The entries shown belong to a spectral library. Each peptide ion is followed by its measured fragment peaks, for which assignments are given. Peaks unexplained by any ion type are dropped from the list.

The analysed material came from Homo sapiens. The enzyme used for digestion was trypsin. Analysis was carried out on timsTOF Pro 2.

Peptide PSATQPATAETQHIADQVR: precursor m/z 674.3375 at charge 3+
339.166 / 118 (b4-H2O)
402.242 / 221 (y3)
457.240 / 141 (a5)
467.219 / 290 (b5-H2O)
485.236 / 486 (b5)
588.307 / 662 (y5)
653.325 / 107 (b7)
676.346 / 101 (y12-NH3++)
701.394 / 440 (y6)
720.352 / 149 (y13++)
754.363 / 131 (b8)
838.451 / 645 (y7)
954.458 / 196 (b10)
966.501 / 128 (y8)
1067.559 / 266 (y9)
1196.602 / 116 (y10)
1320.602 / 264 (b13)
1368.694 / 418 (y12)
1433.721 / 219 (b14)
1518.762 / 422 (y14-H2O)
1536.786 / 4153 (y14)
1647.815 / 774 (y15-NH3)
1664.831 / 483 (y15)
1765.875 / 510 (y16)
1836.916 / 676 (y17)
1905.928 / 122 (y18-H2O)
1923.939 / 1141 (y18)
2020.997 / 10000 (p)
Chance of being right: 0.99